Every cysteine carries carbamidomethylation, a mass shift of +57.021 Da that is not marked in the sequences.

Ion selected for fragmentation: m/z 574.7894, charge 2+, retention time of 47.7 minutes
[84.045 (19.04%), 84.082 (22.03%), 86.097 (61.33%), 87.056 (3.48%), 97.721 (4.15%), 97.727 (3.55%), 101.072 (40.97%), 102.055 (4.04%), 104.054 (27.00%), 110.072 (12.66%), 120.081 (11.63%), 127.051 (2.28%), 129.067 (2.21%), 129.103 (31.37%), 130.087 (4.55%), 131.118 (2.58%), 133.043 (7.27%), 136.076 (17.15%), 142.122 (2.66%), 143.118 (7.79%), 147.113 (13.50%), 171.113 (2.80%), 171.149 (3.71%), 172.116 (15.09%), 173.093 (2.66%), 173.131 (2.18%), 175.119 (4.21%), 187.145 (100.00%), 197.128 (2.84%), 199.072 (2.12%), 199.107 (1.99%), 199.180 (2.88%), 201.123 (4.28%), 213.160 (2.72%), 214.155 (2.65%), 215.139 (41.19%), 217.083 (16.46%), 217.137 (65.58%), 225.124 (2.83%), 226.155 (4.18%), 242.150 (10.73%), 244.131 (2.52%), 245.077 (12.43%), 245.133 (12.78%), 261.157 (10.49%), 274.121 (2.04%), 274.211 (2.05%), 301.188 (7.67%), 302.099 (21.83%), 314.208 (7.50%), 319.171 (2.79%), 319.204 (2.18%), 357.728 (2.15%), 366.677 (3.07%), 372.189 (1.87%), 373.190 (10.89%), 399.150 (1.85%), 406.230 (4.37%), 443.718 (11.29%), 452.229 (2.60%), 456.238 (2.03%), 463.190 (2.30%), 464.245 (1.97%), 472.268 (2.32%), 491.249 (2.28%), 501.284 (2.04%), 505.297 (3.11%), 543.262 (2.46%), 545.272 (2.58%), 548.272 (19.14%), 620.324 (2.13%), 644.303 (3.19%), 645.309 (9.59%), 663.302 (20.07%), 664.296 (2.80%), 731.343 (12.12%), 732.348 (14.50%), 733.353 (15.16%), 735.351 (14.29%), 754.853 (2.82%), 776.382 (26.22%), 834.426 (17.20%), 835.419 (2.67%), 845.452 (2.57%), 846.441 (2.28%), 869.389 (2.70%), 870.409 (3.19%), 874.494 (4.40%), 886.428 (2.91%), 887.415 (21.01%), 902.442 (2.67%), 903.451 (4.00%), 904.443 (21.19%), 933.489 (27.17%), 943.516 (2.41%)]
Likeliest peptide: MLQLDGTENK (firm)
Modifications: none
Calculated monoisotopic mass: 1147.5543 Da
Precursor error: +8.6 ppm
Matched intensity: 46%
Backbone bonds with an ion: 7 of 9
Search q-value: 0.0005
Protein match: Enolase (NEMVEDRAFT_v1g229475, A7S5Z0)
Measured neutral mass: 1147.564 Da
Cleavage: one end was not made by the enzyme
Order not shown by the fragments: M1-L2, T7-E8
Peak annotations:
a2 217.137
imm(L/I) 86.097
imm(Q) 101.072
y1-H2O 129.103
imm(M) 104.054
y7 776.382
imm(K-NH3) 84.082
y8 904.443
y8-NH3 887.415
y6 663.302
y5 548.272
imm(E-H2O) 84.045
y1 147.113
b2 245.133
y8-H2O(2+) 443.718
b3 373.190
y2 261.157
y1-NH3 130.087
imm(E) 102.055
imm(N) 87.056
b8-H2O 870.409
y8-H2O 886.428
y2-NH3 244.131
y4 491.249
y3-H2O 372.189

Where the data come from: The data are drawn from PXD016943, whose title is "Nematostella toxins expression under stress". The sample was prepared from Nematostella vectensis. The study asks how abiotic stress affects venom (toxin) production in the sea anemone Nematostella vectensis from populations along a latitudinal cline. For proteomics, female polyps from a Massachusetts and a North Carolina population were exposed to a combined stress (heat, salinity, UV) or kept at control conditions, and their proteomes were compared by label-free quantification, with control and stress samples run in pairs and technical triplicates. Sample details: material: whole polyps (3 females pooled); strain: North Carolina population; treatment: control (20 °C, normal conditions). Protease used: trypsin. Instrument used: Q Exactive. Fragmentation used: HCD.